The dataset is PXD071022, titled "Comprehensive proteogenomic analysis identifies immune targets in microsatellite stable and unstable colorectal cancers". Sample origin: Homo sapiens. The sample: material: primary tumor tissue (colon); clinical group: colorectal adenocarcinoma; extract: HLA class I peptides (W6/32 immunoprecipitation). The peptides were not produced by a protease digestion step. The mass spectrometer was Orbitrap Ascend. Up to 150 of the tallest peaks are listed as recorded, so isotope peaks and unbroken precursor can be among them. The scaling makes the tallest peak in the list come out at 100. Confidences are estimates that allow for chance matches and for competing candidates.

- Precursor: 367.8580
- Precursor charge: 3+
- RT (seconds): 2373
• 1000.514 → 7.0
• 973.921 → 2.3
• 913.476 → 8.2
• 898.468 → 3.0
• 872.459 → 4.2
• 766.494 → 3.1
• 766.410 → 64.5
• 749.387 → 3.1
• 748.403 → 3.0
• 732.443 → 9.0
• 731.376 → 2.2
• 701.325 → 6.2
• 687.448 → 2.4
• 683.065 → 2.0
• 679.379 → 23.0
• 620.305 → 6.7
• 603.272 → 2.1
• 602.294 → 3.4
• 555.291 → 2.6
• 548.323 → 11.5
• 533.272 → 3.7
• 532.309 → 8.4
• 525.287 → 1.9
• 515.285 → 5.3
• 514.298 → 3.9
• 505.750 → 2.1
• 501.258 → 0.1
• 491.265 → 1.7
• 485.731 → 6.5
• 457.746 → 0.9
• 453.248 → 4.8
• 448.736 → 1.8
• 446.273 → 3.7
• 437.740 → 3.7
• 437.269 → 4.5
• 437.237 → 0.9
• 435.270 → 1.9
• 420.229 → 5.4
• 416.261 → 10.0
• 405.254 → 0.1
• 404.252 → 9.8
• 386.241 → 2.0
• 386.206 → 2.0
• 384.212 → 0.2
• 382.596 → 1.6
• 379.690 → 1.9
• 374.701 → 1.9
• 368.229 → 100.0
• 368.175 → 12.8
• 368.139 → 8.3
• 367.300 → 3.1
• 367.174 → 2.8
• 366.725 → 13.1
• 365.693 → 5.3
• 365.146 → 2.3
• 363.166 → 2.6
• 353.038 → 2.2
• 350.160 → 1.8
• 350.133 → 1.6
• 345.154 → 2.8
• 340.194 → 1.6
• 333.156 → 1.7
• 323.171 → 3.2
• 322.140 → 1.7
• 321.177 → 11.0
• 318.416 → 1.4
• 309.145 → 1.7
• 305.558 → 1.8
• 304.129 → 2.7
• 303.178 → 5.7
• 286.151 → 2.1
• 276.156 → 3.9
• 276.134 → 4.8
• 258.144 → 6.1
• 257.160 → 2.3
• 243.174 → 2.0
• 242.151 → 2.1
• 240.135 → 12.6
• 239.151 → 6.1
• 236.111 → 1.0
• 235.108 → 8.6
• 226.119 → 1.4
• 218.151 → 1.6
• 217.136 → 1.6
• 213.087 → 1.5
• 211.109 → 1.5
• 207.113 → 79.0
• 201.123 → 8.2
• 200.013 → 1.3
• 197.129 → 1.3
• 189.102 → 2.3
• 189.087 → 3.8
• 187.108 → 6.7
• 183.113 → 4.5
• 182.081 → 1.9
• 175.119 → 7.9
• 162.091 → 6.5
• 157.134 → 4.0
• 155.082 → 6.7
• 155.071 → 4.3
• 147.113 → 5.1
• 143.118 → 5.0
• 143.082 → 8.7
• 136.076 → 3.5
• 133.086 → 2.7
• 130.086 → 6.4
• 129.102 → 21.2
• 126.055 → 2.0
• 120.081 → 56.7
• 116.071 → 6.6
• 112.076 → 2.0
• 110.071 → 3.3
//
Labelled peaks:
ion	m/z
y1	147.113
y2	276.156
y3	404.252
y4	532.309
y5	679.379
y5 2+	340.194
y6	766.410
y7	913.476
y8	1000.514
b2	189.087
y1-H2O	129.102
y1-NH3	130.086
y2-H2O	258.144
y3-H2O	386.241
y4-H2O	514.298
y4-NH3	515.285
y6-H2O	748.403
y6-NH3	749.387
y6-H2O 2+	374.701
int SFS-H2O	304.129
int SFS	322.140
int SFQ-H2O	345.154
int SFQ	363.166
int QKE	386.206
int SFQK	491.265
int FQKE	533.272
imm. F	120.081
y3 M+1	405.254
Likeliest peptide: TSFSFQKEK 99%
Calculated monoisotopic mass: 1100.5502 Da
Mass error: +1.8 ppm
Bond coverage: 8 of 8
From protein: Target of rapamycin complex 2 subunit MAPKAP1 (MAPKAP1, Q9BPZ7)
Protein's organism: Homo sapiens
Measured neutral mass: 1100.552 Da
Order taken from the database: none